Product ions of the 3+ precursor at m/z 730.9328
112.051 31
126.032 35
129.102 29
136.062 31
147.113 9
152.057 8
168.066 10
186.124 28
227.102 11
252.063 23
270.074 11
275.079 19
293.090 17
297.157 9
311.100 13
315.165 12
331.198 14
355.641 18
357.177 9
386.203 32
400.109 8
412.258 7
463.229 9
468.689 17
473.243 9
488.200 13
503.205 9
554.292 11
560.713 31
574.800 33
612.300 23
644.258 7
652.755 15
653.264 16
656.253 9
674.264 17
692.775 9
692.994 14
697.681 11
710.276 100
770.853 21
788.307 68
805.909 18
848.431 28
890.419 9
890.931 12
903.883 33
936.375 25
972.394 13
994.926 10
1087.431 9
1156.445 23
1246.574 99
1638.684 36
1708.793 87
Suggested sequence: KDEDGEGGPSDS(ph)PEPDS(ph)PSK picked at isotope +1 (confidence 90%)
Modified residues: phosphorylation on S12 and phosphorylation on S17
Elemental formula: C81H126N22O45P2
Matched intensity: 37%
Source protein: Class II aldolase/adducin N-terminal domain-containing protein (A0A913WXE9)
Residues the ladder does not order: K1-D4, G5-E6, P9-S10, P13-E14, P15-S17, P18-S19
Interpreted peaks:
  129.102 y_1-H2O
  147.113 y_1
  227.102 b_2-NH3
  331.198 y_3
  355.641 y_6^2
  468.689 y_8^2
  488.200 b_4
  503.205 y_9-H3PO4^2
  560.713 y_10-H3PO4^2
  612.300 y_6-H3PO4
  652.755 y_12-H3PO4^2
  656.253 b_6-H2O
  674.264 b_6
  710.276 y_6
  788.307 b_8
  936.375 y_8
  972.394 b_10
  1087.431 b_11
  1156.445 b_12-H3PO4

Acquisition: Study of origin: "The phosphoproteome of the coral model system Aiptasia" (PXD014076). Source species: Exaiptasia diaphana. Conditions of this sample: material: whole anemones; extract: TiO2 phosphopeptide enrichment after high pH fractionation. Proteins were digested with trypsin. These are deconvoluted peaks, so an ion of higher charge, the precursor included, can appear at its 1+ m/z.